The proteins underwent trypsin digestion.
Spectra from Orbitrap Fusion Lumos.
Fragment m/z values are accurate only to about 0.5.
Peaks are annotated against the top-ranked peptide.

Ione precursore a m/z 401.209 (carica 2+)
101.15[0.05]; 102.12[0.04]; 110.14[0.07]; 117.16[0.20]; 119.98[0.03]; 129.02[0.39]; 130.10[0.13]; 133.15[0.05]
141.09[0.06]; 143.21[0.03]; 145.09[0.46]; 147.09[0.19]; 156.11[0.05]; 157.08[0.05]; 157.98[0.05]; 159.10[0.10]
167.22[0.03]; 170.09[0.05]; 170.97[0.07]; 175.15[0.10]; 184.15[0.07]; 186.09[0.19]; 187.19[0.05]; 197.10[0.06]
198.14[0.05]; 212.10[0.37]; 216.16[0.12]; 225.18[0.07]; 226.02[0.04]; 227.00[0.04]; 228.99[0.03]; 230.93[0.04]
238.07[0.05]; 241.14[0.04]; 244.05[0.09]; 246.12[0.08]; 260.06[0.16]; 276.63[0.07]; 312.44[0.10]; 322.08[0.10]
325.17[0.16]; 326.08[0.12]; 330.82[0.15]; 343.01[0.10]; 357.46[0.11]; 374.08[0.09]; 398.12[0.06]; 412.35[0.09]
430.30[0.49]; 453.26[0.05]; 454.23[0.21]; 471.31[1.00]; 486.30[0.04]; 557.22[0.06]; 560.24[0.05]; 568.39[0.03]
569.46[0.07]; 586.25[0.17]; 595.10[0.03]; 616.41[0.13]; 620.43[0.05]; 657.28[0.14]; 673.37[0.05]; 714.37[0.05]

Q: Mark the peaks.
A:
- 471.31: y4
- 145.09: b2
- 129.02: y1-H2O
- 454.23: y4-NH3
- 117.16: a2
- 147.09: y1
- 586.25: y5
- 260.06: y2
- 657.28: y6
- 216.16: b3
- 374.08: y3
- 714.37: y7

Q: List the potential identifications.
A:
* SGADPNLK (prob. 99%)

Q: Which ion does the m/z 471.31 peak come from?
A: Assignment for m/z 471.31: y4, i.e. the last 4 residues (PNLK), charge 1+.

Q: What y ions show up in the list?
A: y1, y2, y3, y4, y5, y6 and y7.